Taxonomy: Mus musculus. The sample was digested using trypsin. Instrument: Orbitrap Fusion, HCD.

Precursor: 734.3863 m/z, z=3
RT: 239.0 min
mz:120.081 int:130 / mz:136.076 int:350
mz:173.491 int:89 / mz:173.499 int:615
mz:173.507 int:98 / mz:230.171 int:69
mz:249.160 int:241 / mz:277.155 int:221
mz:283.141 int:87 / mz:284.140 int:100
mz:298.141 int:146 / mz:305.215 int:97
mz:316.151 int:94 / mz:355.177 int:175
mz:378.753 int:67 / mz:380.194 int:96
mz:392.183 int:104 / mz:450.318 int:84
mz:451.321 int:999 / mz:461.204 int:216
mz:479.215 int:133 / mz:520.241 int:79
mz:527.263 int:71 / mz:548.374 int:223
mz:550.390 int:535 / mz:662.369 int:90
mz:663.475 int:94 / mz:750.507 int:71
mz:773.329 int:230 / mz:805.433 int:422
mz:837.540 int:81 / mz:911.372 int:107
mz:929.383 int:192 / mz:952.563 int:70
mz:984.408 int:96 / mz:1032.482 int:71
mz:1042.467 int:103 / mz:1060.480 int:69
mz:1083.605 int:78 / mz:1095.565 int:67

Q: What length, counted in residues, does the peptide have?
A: It has 17 residues.

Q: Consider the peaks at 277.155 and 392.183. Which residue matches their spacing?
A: Gap of 115.028 observed, consistent with residue mass 115.027 for aspartate (D).

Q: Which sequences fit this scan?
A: YLDSIPPGQFMDSSLVK[TMTpro] (99%)

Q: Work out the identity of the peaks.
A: 451.321 y1 | 550.390 y2 | 663.475 y3 | 750.507 y4 | 837.540 y5 | 952.563 y6 | 1083.605 y7 | 805.433 y12^2 | 277.155 b2 | 392.183 b3 | 479.215 b4 | 461.204 b4-18 | 249.160 a2 | 283.141 int PGQ | 298.141 int LDS-18 | 316.151 int LDS | 380.194 int PPGQ | 527.263 int PPGQF | 120.081 imm F | 136.076 imm Y | 305.215 cleaved tag

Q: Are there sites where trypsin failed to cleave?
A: No missed sites.

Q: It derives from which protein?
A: Cyclin-dependent kinase 1 (Cdk1, P11440), residues 90 to 106.

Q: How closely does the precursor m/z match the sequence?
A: The calculated value is m/z 734.3876, and the resulting error is -1.8 ppm.